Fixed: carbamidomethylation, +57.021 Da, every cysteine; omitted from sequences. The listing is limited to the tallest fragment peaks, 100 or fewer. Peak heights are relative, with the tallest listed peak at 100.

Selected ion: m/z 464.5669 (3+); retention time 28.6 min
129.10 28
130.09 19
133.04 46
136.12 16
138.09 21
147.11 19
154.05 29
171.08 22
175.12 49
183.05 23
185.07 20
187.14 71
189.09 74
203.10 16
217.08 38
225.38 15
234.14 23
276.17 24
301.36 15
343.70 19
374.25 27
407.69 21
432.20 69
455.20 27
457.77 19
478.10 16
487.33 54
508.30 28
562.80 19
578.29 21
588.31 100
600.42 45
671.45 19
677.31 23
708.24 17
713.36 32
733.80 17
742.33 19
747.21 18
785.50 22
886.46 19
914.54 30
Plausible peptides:
1) SECTENAILAKR, 99%
Molecular formula: C56H98N18O21S
Theoretical neutral mass: 1390.6875 Da
Mass error: -6.2 ppm
Matched intensity: 44%
Bonds covered: 9 of 11
Protein: Uncharacterized protein (NVIE_004550, A0A060HD33)
Taxon: Nitrososphaera viennensis
Precursor neutral mass: 1390.679 Da
Residues the ladder does not order: S1-E2, A10-K11
Ions assigned:
immonium C(cam) 133.04
y1+ 175.12
a2+ 189.09
b2+ 217.08
y3+ 374.25
y8++ 457.77
y4+ 487.33
y9++ 508.30
y10++ 588.31
y5+ 600.42
y6+ 671.45
y7+ 785.50
y8+ 914.54

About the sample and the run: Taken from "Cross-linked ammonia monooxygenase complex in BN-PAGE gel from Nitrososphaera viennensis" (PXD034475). Sample origin: Nitrososphaera viennensis EN76. Conditions of this sample: strain: EN76; material: membrane protein complex (ammonia monooxygenase band); treatment: DSSO cross-linking; medium: freshwater medium with ammonium chloride and pyruvate, continuous culture; extract: DDM membrane extract, BN-PAGE band 7. The protein sample was treated with trypsin for digestion. Run on Q Exactive HF, fragmented with HCD.